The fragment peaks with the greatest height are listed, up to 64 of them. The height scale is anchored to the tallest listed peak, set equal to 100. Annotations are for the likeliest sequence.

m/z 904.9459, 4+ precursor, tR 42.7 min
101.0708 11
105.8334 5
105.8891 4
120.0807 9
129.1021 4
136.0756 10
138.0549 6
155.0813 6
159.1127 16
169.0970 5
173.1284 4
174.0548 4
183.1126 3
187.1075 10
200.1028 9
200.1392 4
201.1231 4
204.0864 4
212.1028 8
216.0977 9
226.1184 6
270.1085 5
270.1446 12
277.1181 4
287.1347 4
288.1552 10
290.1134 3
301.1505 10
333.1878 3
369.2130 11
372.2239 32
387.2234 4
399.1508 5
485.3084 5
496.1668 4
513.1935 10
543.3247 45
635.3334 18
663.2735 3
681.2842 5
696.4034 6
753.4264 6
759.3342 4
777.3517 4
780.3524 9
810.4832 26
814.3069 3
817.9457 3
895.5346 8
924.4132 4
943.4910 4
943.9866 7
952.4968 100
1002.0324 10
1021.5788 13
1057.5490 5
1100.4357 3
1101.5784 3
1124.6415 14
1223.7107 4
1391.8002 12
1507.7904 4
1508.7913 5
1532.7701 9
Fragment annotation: 101.07 -> immonium Q, 120.08 -> immonium F, 129.10 -> y1-H2O, 155.08 -> internal PG, 159.11 -> a2, 169.10 -> b2-H2O, 173.13 -> internal VT-CO, 183.11 -> internal VT-H2O, 187.11 -> b2, 200.10 -> internal QA, 201.12 -> internal VT, 212.10 -> internal NP, 216.10 -> internal SQ, 226.12 -> internal PQ, 270.11 -> internal PGD, 270.14 -> b3-H2O, 277.12 -> internal EF, 287.13 -> internal SQA, 288.16 -> b3, 369.21 -> b4-H2O, 372.22 -> y3, 387.22 -> b4, 399.15 -> internal PGDE, 485.31 -> y4, 513.19 -> internal PGDEN, 635.33 -> y18+++, 696.40 -> y13++, 753.43 -> y14++, 759.33 -> b7-H2O, 777.35 -> b7, 817.95 -> y15++, 895.53 -> y8, 924.41 -> b8, 943.49 -> y18-H2O++, 943.99 -> y18-NH3++, 952.50 -> y18++, 1002.03 -> y19++, 1057.55 -> y20-NH3++, 1101.58 -> y21++, 1124.64 -> y10, 1223.71 -> y11, 1391.80 -> y13
Peptide candidates:
- SVTVTC[+57.0215]EFFESQAQVPGDENPAVTQGPQKLPQK - 99%
Precursor error: +0.8 ppm | Bond coverage: 16 of 32 | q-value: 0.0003 | Measured neutral mass: 3615.754 Da

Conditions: Organism: Mus musculus. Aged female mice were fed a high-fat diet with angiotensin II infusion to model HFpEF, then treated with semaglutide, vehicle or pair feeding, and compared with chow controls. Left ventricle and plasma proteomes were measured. The sample: material: blood plasma. Enzymatic digestion was performed using trypsin. The spectra were recorded with HCD fragmentation.